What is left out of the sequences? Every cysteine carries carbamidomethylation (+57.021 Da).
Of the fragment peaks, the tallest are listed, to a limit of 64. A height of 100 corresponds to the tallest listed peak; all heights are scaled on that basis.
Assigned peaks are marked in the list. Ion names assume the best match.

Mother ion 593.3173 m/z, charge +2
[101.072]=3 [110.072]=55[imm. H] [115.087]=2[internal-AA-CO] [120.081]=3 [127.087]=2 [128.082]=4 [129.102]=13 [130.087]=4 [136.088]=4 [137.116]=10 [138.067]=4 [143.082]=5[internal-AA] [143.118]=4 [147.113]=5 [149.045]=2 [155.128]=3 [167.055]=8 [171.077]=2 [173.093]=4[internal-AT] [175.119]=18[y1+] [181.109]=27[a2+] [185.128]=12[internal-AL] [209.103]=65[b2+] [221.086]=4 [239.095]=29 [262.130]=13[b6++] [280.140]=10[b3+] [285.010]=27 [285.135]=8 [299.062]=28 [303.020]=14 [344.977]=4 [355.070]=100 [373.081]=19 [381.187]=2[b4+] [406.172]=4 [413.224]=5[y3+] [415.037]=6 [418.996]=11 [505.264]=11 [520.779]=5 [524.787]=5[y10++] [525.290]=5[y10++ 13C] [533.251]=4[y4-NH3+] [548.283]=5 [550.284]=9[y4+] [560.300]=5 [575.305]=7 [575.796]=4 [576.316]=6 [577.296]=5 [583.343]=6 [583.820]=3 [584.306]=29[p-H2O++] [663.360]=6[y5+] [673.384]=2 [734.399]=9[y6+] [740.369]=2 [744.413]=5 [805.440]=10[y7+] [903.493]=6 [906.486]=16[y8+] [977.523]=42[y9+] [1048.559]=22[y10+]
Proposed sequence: HAATAALHTHR
P(correct): 0.99
Mods: none
Elemental formula: C50H80N20O14
Calculated mass: 1184.6163 Da
Error: +3.2 ppm
Explained intensity: 49%
Backbone bonds with an ion: 9 of 10
Protein match: Putative peptidyl-tRNA hydrolase PTRHD1 (PTRHD1, Q6GMV3)

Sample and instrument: This sample is of Homo sapiens origin. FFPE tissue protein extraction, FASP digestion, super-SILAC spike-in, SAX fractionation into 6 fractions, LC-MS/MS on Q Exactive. Experimental condition: material: FFPE prostate tissue; extract: whole cell protein extract; method: super-SILAC spike-in, SAX fractionation, Q Exactive. The fragments were produced by HCD.